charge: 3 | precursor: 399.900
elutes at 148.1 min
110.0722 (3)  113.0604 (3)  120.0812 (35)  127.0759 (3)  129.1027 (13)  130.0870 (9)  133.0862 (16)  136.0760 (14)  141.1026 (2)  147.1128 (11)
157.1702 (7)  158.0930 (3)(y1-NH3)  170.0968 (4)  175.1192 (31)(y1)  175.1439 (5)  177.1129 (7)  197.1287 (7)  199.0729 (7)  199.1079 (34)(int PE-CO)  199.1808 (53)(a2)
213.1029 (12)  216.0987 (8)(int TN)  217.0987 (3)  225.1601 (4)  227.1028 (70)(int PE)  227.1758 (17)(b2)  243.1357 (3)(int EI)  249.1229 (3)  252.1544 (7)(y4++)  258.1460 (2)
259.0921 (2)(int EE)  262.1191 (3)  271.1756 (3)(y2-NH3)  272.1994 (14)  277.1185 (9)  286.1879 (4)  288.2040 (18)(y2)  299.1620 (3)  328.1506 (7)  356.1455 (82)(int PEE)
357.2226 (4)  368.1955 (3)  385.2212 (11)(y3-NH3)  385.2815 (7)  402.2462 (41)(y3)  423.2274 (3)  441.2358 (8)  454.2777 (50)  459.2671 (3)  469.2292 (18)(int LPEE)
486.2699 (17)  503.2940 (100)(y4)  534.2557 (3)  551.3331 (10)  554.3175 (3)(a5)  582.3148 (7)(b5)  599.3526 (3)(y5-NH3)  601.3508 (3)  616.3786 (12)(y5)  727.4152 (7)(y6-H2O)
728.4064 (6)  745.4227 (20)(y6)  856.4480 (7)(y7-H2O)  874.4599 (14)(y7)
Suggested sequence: ILPEEITNLR (0.99)
Modifications: none | Intensity explained: 64% | Protein: Leucine-rich repeat-containing protein 40 (LRRC40, Q9H9A6) | Location: 142-151

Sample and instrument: The analysed material came from Homo sapiens. Sample details: strain: HEK293T; material: cells; method: Q Exactive, data-dependent MS/MS. The protein sample was treated with trypsin for digestion. Peptide fragmentation: HCD.